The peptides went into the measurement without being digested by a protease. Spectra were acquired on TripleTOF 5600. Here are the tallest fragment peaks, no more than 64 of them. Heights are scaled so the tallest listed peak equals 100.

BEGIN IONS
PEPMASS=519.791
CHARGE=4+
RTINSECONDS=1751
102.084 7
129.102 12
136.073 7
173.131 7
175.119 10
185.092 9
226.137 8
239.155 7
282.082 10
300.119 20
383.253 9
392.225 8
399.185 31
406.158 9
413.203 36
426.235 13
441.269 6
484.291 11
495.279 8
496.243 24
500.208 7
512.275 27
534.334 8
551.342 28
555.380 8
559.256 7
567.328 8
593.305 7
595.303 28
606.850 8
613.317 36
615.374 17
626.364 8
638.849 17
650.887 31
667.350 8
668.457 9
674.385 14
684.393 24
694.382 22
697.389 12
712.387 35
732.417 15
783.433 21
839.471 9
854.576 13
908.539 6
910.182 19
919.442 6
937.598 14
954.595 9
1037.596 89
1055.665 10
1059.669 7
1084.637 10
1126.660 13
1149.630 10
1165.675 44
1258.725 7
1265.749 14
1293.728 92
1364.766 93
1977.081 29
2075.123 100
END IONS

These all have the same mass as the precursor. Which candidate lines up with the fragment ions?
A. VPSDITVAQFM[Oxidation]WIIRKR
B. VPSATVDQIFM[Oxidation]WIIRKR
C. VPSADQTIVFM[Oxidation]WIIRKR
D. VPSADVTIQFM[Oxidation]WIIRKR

(A)

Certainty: high, 99%
Peak identities: 175.119 (y1+) | 185.092 (PS internal) | 300.119 (PSD internal) | 399.185 (b4+) | 413.203 (PSDI internal) | 512.275 (b5+) | 555.380 (y4-NH3+) | 595.303 (b6-H2O+) | 613.317 (b6+) | 638.849 (y9-NH3++) | 668.457 (y5-NH3+) | 674.385 (y10-NH3++) | 684.393 (a7+) | 694.382 (b7-H2O+) | 712.387 (b7+) | 732.417 (y11++) | 783.433 (b8+) | 839.471 (y13++) | 954.595 (y7-CH4SO+) | 1165.675 (y8+) | 1293.728 (y9+) | 1364.766 (y10+) | 1977.081 (y16+)